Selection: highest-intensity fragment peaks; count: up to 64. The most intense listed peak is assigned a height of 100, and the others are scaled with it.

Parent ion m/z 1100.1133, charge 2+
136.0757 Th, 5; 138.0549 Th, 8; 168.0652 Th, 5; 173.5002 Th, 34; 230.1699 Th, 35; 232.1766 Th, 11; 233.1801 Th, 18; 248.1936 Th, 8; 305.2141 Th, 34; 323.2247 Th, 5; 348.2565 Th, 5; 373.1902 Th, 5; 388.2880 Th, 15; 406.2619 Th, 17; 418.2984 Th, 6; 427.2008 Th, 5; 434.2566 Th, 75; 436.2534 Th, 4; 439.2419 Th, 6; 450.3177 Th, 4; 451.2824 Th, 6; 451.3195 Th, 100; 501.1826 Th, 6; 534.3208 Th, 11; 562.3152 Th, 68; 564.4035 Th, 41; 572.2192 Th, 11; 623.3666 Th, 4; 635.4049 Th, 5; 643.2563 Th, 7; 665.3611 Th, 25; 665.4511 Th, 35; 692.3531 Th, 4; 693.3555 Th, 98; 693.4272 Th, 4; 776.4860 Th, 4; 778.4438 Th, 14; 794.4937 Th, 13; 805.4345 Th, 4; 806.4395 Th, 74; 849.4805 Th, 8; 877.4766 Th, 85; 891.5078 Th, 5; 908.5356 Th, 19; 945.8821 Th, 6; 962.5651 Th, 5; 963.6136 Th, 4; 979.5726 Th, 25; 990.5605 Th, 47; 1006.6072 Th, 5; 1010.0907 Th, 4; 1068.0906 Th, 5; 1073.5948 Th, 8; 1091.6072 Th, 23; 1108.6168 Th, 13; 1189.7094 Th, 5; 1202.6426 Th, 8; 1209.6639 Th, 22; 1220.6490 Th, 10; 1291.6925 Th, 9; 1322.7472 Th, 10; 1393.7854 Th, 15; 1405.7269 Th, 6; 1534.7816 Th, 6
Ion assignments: 451.3195 y1 | 693.3555 b3 | 877.4766 b5 | 434.2566 b1 | 806.4395 b4 | 562.3152 b2 | 990.5605 b6 | 564.4035 y2 | 665.4511 y3 | 305.2141 whole tag | 979.5726 y6 | 665.3611 a3 | 1091.6072 b7 | 1209.6639 y8 | 908.5356 y5 | 406.2619 a1 | 1393.7854 y10 | 778.4438 a4 | 1108.6168 y7 | 794.4937 y4 | 534.3208 a2 | 1220.6490 b8 | 1322.7472 y9 | 1291.6925 b9 | 1202.6426 b8-18 | 1073.5948 b7-18 | 849.4805 a5 | 1534.7816 b11 | 1405.7269 b10 | 962.5651 a6 | 891.5078 y5-17 | 373.1902 int(QMI) | 776.4860 y4-18
Shortlist:
1. [TMTpro]-EQMIALTEANETLK[TMTpro] (confidence 99%)
Modifications: a TMTpro tag on the N-terminus and a TMTpro tag on K14; Formula: C83[13C]14H165N19[15N]4O31S; Matched intensity: 79%; Bonds covered: 13 of 13; Protein match: Golgin A3 (Golga3, D3ZLD5); Residues: 940-953; Species: Rattus norvegicus; Order taken from the database: none

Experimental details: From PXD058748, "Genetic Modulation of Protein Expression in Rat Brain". Organism: Rattus norvegicus. Recorded for this sample: material: whole brain. Proteolysis: trypsin. Instrument used: Orbitrap Fusion. Fragmentation used: HCD.